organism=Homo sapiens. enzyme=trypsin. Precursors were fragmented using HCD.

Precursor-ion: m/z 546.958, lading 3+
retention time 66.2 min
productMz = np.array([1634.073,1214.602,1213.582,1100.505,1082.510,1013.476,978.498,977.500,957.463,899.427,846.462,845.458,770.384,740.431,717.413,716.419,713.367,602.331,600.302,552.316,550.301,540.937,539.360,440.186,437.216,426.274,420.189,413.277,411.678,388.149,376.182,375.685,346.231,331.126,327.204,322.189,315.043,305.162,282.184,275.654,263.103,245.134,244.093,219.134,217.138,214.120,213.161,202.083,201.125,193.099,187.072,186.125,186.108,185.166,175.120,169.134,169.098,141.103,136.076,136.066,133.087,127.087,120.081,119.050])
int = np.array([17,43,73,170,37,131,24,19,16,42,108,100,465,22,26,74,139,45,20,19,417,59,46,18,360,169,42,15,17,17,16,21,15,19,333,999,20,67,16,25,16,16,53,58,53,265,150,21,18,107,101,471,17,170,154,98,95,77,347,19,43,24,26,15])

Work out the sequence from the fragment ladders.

Given a precursor m/z of 546.958 and a charge of 3+, the neutral mass equals 1637.852 Da.

The y series goes from the C-terminus, and its starting value is water plus a proton (19.018):
y1 175.120: +156.102 = R
y2 322.189: +147.069 = F
y3 437.216: +115.027 = D
y4 550.301: +113.085 = L/I
y5 713.367: +163.066 = Y
y6 770.384: +57.017 = G
y7 899.427: +129.043 = E
y ion 1013.476: +114.049 = a gap consistent with N, or G + G
y ion 1100.505: +87.029 = S
y ion 1213.582: +113.077 = L/I
MH+ exceeds the last y ion by 425.28, corresponding to a gap, left open

Start at 1.007 (a proton) and follow the b series from the N-terminus:
b2 214.120: +213.113 = a gap that could be G + R, or N + V
b3 327.204: +113.084 = L/I
b4 426.274: +99.070 = V
b5 539.360: +113.086 = L/I
b ion 740.431: +201.071 = a gap that could be N + S

From these steps alone: (213.113 Da)LVLS(114.049 Da)EGYLDFR. Each L may be isoleucine.

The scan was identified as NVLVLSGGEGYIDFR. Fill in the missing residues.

213.113 = NV (calculated 213.111)
114.049 = GG (calculated 114.043)
The whole peptide comes to 1637.841 Da, against 1637.852 measured.

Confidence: confident
Ion assignments: {"120.081": "F immonium", "136.076": "Y immonium", "175.120": "y1", "185.166": "int(VL-CO)", "186.125": "a2", "187.072": "int(GE)", "201.125": "int(LS)", "202.083": "int(SGG)", "213.161": "int(VL)", "214.120": "b2", "244.093": "int(GGE)", "263.103": "int(DF)", "275.654": "y4^2", "305.162": "y2-NH3", "322.189": "y2", "327.204": "b3", "331.126": "int(SGGE)", "413.277": "int(LVLS)", "420.189": "y3-NH3", "426.274": "b4", "437.216": "y3", "539.360": "b5", "550.301": "y4", "713.367": "y5", "740.431": "b8", "770.384": "y6", "899.427": "y7", "1013.476": "y9", "1100.505": "y10", "1213.582": "y11"}